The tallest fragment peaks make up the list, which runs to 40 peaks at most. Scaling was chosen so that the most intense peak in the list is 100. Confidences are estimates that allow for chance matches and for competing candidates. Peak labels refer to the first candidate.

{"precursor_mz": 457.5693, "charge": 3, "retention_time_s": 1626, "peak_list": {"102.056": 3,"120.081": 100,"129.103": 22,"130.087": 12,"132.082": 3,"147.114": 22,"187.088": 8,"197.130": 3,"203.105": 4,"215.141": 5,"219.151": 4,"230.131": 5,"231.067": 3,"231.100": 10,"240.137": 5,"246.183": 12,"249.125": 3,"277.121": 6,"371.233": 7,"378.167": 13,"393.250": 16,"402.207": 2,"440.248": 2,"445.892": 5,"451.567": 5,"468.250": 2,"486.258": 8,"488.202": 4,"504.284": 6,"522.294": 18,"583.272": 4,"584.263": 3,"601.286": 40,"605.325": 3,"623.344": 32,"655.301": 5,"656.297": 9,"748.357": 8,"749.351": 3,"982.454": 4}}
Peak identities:
147.114 y1
246.183 y2
393.250 y3
197.130 y3^2
522.294 y4
623.344 y5
371.233 b3
486.258 b4
601.286 b5
748.357 b6
129.103 y1-18
130.087 y1-17
504.284 y4-18
605.325 y5-18
982.454 y8-18
240.137 b2-18
468.250 b4-18
583.272 b5-18
584.263 b5-17
451.567 p-18^3
203.105 internal-TE-28
231.100 internal-TE
249.125 internal-FT
277.121 internal-EF
378.167 internal-FTE
102.056 E immonium
120.081 F immonium
Suggested sequence: KEIDDFTEFVK (99%)
Modified residues: none; Explained intensity: 86%; Bond coverage: 8 of 10; Protein: Aspartate--tRNA(Asp/Asn) ligase (aspS, A0A4P6HGZ5); Observed mass: 1369.686 Da

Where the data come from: The sample: material: cells; genotype: wild type; treatment: electron donor: ethanol; dose: 20 mM; medium: sulfate basal medium with cobalt and vitamin B12; time: mid-exponential phase. The peptides come from proteins digested with trypsin. The measurements used Orbitrap Exploris 480 as the mass spectrometer and HCD for fragmentation.